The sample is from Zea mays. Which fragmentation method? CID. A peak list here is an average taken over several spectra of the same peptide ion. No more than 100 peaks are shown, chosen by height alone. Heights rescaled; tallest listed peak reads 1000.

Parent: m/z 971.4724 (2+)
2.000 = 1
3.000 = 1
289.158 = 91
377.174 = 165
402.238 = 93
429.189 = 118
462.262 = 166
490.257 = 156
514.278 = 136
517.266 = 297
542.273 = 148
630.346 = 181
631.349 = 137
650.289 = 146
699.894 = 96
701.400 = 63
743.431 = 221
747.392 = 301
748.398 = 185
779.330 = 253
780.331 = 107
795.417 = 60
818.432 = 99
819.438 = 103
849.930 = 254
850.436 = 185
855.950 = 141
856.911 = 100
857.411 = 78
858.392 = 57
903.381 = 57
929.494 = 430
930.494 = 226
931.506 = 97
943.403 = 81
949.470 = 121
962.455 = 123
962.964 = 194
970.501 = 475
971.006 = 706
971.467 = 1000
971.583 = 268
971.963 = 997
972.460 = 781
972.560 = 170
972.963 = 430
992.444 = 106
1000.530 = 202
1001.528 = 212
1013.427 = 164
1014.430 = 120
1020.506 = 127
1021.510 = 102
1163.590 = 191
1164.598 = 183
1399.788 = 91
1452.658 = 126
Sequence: AGTFIC[Carbamidomethyl]EYAGEIIDINR
Match probability: 99%
Calculated mass: 1940.9302 Da
Residues whose order the peaks leave open: A1-T3, G10-E11, N16-R17
Annotation: y2+ 289.158, y3+ 402.238, y4+ 517.266, y5+ 630.346, y6+ 743.431, y8+ 929.494, y9+ 1000.530, y10+ 1163.590, y12+ 1452.658, y14++ 856.911, b4+ 377.174, b5+ 490.257, b6+ 650.289, b7+ 779.330, b9+ 1013.427, a5+ 462.262, prec-H2O++ 962.455, prec++ 971.467, y5+ isotope 631.349, b7+ isotope 780.331, y14++ isotope 857.411, y8+ isotope 930.494, y8+ 2nd isotope 931.506, prec-H2O++ isotope 962.964, prec++ isotope 971.963, prec++ 2nd isotope 972.460, prec++ 3rd isotope 972.963, y9+ isotope 1001.528, b9+ isotope 1014.430, y10+ isotope 1164.598